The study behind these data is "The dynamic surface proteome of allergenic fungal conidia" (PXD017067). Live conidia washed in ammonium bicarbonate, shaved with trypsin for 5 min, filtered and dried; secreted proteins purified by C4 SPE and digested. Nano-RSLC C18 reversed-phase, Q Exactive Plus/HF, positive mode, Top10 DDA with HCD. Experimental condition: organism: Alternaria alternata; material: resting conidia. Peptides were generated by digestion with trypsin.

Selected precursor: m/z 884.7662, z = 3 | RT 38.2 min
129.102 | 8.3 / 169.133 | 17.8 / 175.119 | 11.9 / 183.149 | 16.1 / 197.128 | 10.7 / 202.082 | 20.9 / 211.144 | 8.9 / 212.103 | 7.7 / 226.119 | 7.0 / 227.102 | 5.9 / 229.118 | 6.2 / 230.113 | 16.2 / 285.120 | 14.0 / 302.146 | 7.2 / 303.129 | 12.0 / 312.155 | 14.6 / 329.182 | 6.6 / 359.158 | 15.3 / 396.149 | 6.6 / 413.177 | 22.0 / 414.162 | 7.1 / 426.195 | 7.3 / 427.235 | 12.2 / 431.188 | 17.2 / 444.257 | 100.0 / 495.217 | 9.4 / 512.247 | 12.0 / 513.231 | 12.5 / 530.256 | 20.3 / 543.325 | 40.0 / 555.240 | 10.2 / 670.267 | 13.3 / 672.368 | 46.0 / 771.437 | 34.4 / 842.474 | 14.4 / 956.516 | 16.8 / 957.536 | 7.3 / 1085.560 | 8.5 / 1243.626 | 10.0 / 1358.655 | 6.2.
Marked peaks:
175.12: y1
444.26: y4
543.33: y5
672.37: y6
771.44: y7
842.47: y8
956.52: y9
1085.56: y10
1243.63: y12
1358.66: y13
202.08: b2
303.13: b3
431.19: b4
530.26: b5
427.24: y4-NH3
285.12: b3-H2O
413.18: b4-H2O
414.16: b4-NH3
512.25: b5-H2O
513.23: b5-NH3
169.13: int VP-CO
183.15: int PI-CO
197.13: int VP
211.14: int PI
212.10: int TQ-H2O
229.12: int VE
230.11: int TQ
312.16: int PVD
329.18: int TQV
426.20: int PVDN
555.24: int PVDNE
670.27: int PVDNED
Peptide call: SNTQVPIPVDNEDGTENAVEVPATR
How sure: near certain, 99%
Calculated mass: 2651.2675 Da
Error: +3.5 ppm
Cleavages seen: 14 of 24
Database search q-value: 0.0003
Protein: Cat eye syndrome critical region protein 5 (AA0117_g1702, A0A177D935)